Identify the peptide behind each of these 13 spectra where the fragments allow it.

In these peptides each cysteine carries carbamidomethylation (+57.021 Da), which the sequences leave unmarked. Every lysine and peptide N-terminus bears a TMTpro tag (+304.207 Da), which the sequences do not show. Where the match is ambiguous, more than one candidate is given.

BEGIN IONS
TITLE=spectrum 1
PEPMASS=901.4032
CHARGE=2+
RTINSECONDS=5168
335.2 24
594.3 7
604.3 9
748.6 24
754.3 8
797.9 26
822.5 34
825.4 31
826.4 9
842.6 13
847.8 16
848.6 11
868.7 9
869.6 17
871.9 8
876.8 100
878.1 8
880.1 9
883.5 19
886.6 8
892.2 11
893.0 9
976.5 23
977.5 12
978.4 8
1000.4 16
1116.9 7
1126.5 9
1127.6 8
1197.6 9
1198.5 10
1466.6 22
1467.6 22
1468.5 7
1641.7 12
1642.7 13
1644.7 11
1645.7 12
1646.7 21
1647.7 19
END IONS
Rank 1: CECAPGFAGPDCR isolated at M+1 [0.99]
What each peak is: 335.2 y2, 594.3 b2, 604.3 y5, 754.3 b3, 822.5 y7, 825.4 b4, 826.4 b4 13C, 892.2 prec-H2O++, 976.5 y9, 977.5 y9 13C, 1126.5 b7, 1127.6 b7 13C, 1197.6 b8, 1466.6 b11, 1467.6 b11 13C

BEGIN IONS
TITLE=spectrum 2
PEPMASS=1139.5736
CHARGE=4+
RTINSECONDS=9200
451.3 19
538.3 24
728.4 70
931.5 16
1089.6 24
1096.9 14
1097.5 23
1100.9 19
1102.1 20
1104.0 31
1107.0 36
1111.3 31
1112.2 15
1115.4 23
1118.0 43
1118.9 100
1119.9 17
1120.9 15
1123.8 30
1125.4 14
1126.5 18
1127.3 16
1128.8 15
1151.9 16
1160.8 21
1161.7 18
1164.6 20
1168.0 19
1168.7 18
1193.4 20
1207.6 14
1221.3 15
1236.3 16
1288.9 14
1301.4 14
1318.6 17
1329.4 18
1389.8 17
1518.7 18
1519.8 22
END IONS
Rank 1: LEQQQSAGGDAEGGGDDGDEVPQIDAYELLEAVEILSK isolated at M+1 [0.55]
What each peak is: 451.3 y1, 538.3 y2, 931.5 b5, 1089.6 b7, 1102.1 b20-H2O++, 1111.3 b20++, 1118.0 y17++, 1160.8 b21++, 1318.6 b10 or y21++, 1389.8 b11, 1518.7 b12 or y26++

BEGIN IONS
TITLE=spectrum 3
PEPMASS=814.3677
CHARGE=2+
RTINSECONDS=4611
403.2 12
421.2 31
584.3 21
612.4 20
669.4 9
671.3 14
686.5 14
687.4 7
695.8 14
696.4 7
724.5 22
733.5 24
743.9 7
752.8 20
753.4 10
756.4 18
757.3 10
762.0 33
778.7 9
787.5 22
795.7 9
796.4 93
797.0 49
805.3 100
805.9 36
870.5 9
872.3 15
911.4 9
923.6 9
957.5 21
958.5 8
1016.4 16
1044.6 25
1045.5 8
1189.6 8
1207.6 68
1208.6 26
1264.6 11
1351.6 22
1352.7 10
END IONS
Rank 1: GSYGSGGSSYGSGGGS [0.99]
What each peak is: 403.2 y6-H2O, 421.2 y6, 584.3 y7, 612.4 b3, 669.4 b4, 671.3 y8, 756.4 b5, 757.3 b5 13C, 805.3 prec-H2O++, 870.5 b7, 872.3 y11, 957.5 b8, 958.5 b8 13C, 1016.4 y13, 1044.6 b9, 1045.5 b9 13C, 1189.6 b10-H2O, 1207.6 b10, 1208.6 b10 13C, 1264.6 b11, 1351.6 b12, 1352.7 b12 13C

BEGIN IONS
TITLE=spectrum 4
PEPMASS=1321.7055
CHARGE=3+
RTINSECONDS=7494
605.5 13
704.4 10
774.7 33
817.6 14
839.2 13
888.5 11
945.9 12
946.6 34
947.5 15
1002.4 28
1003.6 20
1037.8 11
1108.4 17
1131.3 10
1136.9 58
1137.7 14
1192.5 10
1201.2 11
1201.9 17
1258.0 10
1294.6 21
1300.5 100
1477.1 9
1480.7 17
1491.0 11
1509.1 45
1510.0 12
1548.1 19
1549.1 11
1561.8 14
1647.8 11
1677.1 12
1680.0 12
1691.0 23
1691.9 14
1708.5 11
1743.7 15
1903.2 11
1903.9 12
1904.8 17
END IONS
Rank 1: GDINIEGPSM[Oxidation]NIEGPDLN[Deamidated]VEGPEGGLKGPK [0.65]; alternatively GDINIEGPSM[Oxidation]N[Deamidated]IEGPDLNVEGPEGGLKGPK [0.20]
What each peak is (first sequence): 605.5 y3, 704.4 b4, 774.7 y10++, 817.6 b5, 839.2 y11++ or y19+++, 946.6 b6, 947.5 b6 13C, 1037.8 y4, 1136.9 y17++, 1201.9 y18++, 1480.7 y23++, 1491.0 y9, 1509.1 y24++, 1548.1 y10, 1549.1 y10 13C, 1561.8 b12, 1677.1 y11, 1680.0 b27++, 1691.0 b13, 1691.9 b13 13C, 1708.5 b28++

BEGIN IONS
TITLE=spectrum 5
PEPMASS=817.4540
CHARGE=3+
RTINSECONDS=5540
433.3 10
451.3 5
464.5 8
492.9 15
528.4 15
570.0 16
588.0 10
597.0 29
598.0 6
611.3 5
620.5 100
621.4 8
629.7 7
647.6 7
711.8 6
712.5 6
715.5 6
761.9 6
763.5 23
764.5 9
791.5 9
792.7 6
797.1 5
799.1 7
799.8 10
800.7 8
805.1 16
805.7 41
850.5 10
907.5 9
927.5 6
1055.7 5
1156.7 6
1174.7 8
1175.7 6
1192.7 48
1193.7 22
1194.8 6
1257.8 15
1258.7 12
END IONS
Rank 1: QPGQVIGATTPSTGSPTNK isolated at M+1 [0.99]
What each peak is: 433.3 b1, 451.3 y1, 464.5 b6++, 492.9 b7++, 528.4 b8++, 570.0 b9-H2O++, 588.0 y9-H2O++, 597.0 y9++, 620.5 b10-H2O++, 647.6 y10++, 712.5 b12-H2O++, 715.5 b4, 761.9 y13++, 763.5 y4, 764.5 y4 13C, 791.5 b14-H2O++, 850.5 y5, 907.5 y6, 927.5 b6, 1055.7 b8, 1156.7 b9, 1174.7 y9-H2O, 1175.7 y9-H2O 13C, 1192.7 y9, 1193.7 y9 13C, 1257.8 b10, 1258.7 b10 13C

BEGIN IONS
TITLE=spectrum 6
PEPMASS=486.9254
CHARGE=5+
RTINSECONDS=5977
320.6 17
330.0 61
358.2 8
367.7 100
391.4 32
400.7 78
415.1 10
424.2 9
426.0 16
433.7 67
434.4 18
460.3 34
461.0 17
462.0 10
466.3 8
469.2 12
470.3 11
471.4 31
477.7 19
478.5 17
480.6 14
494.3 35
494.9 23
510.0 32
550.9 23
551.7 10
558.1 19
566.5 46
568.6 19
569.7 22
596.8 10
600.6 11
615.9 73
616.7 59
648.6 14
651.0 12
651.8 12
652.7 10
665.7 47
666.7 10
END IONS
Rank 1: KIHLVVLVKPSGAR isolated at M+1 [0.99]
What each peak is: 426.0 b2++, 471.4 b7+++, 494.3 b3++, 510.0 y7++, 550.9 b4++, 566.5 y8++, 600.6 b5++, 615.9 y9++, 665.7 y10++

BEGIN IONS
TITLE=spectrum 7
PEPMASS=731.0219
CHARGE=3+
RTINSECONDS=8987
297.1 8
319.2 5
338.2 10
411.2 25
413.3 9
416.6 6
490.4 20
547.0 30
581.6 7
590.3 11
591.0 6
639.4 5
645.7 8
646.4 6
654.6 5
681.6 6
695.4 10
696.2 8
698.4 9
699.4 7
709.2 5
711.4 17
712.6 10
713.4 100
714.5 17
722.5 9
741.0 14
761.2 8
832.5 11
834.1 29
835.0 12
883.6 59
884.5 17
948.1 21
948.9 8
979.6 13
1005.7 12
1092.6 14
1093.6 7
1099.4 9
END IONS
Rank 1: EVIDAFISEN[Deamidated]GWVEDY [0.85]
What each peak is: 297.1 y2, 490.4 b6++, 547.0 b7++, 581.6 b8-H2O++, 590.3 b8++, 646.4 b3, 711.4 y5, 741.0 b11++, 832.5 b5, 834.1 b12++, 883.6 b13++, 948.1 b14++, 979.6 b6, 1005.7 b15++, 1092.6 b7, 1093.6 b7 13C, 1099.4 y9

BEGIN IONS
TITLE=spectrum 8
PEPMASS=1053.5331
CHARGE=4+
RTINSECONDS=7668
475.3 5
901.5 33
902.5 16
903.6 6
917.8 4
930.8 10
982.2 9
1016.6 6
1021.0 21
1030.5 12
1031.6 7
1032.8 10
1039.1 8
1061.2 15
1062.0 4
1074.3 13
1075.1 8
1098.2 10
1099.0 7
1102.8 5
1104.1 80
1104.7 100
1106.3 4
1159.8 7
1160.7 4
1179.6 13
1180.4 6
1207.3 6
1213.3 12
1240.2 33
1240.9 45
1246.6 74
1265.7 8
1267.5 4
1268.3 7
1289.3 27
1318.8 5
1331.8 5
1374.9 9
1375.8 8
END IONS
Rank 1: NHLSGEICEMQTEELAGNSETLKEPETVGAQSI isolated at M+1 [0.50]; alternatively N[Deamidated]HLSGEICEMQTEELAGNSETLKEPETVGAQSI [0.25]; alternatively NHLSGEICEMQTEELAGN[Deamidated]SETLKEPETVGAQSI [0.10]; alternatively NHLSGEICEMQ[Deamidated]TEELAGNSETLKEPETVGAQSI [0.05]
The 1 Da shift has two readings: isotope or deamidation.
What each peak is (first sequence): 475.3 y5, 901.5 y9, 902.5 y9 13C, 917.8 b13++, 982.2 b14++, 1030.5 y10, 1031.6 y10 13C, 1032.8 y17++, 1061.2 b23+++, 1074.3 b16++, 1102.8 b17++, 1104.1 b24+++, 1159.8 b18++, 1179.6 b26+++, 1213.3 b27+++, 1267.5 b20++, 1374.9 b22++

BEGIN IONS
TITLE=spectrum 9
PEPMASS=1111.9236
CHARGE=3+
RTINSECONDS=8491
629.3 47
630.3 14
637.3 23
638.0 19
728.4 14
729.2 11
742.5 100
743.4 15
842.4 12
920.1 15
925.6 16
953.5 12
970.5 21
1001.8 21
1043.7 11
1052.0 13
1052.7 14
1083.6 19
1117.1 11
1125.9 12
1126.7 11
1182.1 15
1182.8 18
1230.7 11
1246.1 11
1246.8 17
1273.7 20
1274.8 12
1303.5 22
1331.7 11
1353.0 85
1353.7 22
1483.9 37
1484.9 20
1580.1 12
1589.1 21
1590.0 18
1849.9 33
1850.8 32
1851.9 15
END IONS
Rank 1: EKPYFPIPEEYTFIQNVPLEDR isolated at M+1 [0.90]
What each peak is: 629.3 y5, 630.3 y5 13C, 637.3 b5++, 728.4 y6, 742.5 b7++, 842.4 y7, 920.1 b10++, 925.6 y15++, 953.5 y8-NH3, 970.5 y8, 1001.8 b11++, 1052.0 b12++, 1083.6 y9, 1125.9 b13++, 1182.1 b14++, 1230.7 y10, 1246.1 b15++, 1273.7 b5, 1274.8 b5 13C, 1303.5 b16++, 1331.7 y11, 1353.0 b17++, 1353.7 b6-NH3, 1483.9 b7, 1484.9 b7 13C, 1580.1 b21++, 1849.9 y15, 1850.8 y15 13C

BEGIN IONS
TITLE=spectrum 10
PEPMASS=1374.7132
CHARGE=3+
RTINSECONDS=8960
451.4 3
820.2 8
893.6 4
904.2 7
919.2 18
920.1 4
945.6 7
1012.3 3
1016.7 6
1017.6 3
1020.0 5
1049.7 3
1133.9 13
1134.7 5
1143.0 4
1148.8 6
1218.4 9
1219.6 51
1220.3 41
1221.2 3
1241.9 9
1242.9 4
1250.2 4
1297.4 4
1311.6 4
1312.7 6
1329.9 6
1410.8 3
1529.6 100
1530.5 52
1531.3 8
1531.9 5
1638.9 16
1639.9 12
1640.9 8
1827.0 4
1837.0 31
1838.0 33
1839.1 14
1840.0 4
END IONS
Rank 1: QSLQALACYADISVSEGSVPESADMDVVLESLK isolated at M+2 [0.90]
What each peak is: 451.4 y1, 893.6 y5, 919.2 y14++, 945.6 b6, 1016.7 b7, 1017.6 b7 13C, 1049.7 b17++, 1133.9 b19-H2O++, 1143.0 b19++, 1148.8 y19++, 1241.9 y21++, 1410.8 b10, 1638.9 b12, 1639.9 b12 13C, 1837.0 y14, 1838.0 y14 13C

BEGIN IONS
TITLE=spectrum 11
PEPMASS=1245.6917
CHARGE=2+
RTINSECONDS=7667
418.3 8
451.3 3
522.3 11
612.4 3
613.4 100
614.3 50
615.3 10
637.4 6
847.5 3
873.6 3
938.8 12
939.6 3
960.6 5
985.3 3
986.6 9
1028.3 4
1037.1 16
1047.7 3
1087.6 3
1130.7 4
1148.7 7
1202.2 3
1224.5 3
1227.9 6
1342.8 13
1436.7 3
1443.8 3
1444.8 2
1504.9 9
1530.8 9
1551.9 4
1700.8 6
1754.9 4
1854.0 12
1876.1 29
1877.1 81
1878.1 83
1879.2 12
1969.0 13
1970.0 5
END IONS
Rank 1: LPQFGISTPGSDLHVN[Deamidated]AK [0.99]
What each peak is: 418.3 b1, 451.3 y1, 522.3 y2, 637.4 y3, 847.5 b5, 873.6 y5, 960.6 b6, 985.3 b16++, 986.6 y6, 1028.3 y17-H2O++, 1037.1 y17++, 1047.7 b7, 1130.7 b8-H2O, 1148.7 b8, 1342.8 y10, 1443.8 y11, 1444.8 y11 13C, 1504.9 b12, 1530.8 y12, 1700.8 y14, 1754.9 b14, 1854.0 b15, 1969.0 b16, 1970.0 b16 13C

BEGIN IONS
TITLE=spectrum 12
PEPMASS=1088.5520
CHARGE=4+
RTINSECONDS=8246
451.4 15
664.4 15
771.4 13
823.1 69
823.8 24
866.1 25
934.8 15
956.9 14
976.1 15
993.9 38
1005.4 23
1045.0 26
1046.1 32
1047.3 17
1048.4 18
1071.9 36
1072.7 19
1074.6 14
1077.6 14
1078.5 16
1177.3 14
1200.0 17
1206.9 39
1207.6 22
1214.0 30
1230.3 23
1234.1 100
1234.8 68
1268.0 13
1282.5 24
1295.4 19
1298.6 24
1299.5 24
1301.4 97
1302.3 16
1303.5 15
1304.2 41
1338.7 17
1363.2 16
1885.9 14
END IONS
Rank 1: DMNLTGCLESGGSEEPGGIGVGEKDWTSDVNVK isolated at M+1 [0.65]; alternatively DMNLTGCLESGGSEEPGGIGVGEKDWTSDVN[Deamidated]VK [0.20]
The 1 Da shift has two readings: isotope or deamidation.
What each peak is (first sequence): 451.4 y1, 664.4 y3, 771.4 y16+++, 823.1 y18+++, 866.1 y19+++, 956.9 y22+++, 976.1 y23+++, 993.9 y12++, 1048.4 b18++, 1071.9 y14++, 1078.5 b7-H2O, 1234.1 y18++, 1298.6 y19++, 1338.7 b9, 1363.2 y20++

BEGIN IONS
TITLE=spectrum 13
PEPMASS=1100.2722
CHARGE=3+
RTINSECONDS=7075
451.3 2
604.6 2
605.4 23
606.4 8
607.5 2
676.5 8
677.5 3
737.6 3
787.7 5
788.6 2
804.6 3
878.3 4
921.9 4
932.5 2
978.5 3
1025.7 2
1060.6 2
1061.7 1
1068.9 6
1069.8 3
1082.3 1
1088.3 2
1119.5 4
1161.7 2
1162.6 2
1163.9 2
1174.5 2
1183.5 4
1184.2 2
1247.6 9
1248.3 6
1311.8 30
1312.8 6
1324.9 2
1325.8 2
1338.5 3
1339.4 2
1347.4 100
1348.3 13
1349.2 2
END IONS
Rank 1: KPQ[Deamidated]TVAASSIYSMYTQQQAPGK isolated at M+1 [0.85]
What each peak is: 451.3 y1, 605.4 y3, 606.4 y3 13C, 676.5 y4, 677.5 y4 13C, 737.6 b1, 804.6 y5, 1119.5 b15++, 1161.7 y8, 1247.6 b17++, 1311.8 b18++, 1324.9 y9, 1325.8 y9 13C, 1347.4 b19++

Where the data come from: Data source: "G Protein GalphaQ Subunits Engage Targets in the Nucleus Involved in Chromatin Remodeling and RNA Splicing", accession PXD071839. Species sampled: Homo sapiens. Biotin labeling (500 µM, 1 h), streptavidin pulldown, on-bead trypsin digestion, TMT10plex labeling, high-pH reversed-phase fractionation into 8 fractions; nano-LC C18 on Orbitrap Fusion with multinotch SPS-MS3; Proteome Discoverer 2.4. The sample: strain: HEK293A; material: cells; extract: streptavidin pulldown of biotinylated proteins; multiplexed conditions: Galphaq(Q209L)-TurboID, Galphaq(wild type)-TurboID, TurboID-CaaX control. The protease here was trypsin. Instrument used: Orbitrap Fusion. Fragmentation used: CID. MS2 resolution: low (0.5 m/z tolerance).